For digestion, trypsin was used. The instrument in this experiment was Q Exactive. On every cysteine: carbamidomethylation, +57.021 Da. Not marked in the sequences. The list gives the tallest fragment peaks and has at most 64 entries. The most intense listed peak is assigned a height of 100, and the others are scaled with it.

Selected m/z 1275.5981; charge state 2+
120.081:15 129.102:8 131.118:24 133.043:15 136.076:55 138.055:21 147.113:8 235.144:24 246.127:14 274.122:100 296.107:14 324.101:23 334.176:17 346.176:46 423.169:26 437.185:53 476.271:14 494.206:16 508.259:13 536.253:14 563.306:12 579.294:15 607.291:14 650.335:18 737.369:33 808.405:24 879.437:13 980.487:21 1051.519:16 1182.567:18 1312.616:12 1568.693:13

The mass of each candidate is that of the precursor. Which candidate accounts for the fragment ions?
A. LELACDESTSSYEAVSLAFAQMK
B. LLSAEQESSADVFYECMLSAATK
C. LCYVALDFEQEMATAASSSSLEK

Answer: C
b and y ions matched in the spectrum: 1 for A, 1 for B and 15 for C.

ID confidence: firm, 99%
Fragment assignments: y1 (147.113); y4 (476.271); y5 (563.306); y6 (650.335); y7 (737.369); y8 (808.405); y9 (879.437); y10 (980.487); y11 (1051.519); y12 (1182.567); y15 (1568.693); b2 (274.122); b3 (437.185); b4 (536.253); b5 (607.291); y1-H2O (129.102); a2 (246.127); a4 (508.259); a5 (579.294); int CY-CO (296.107); int CY (324.101); int YVA (334.176); int CYV (423.169); int CYVA (494.206); Imm-F (120.081); Imm-C(cam) (133.043); Imm-Y (136.076)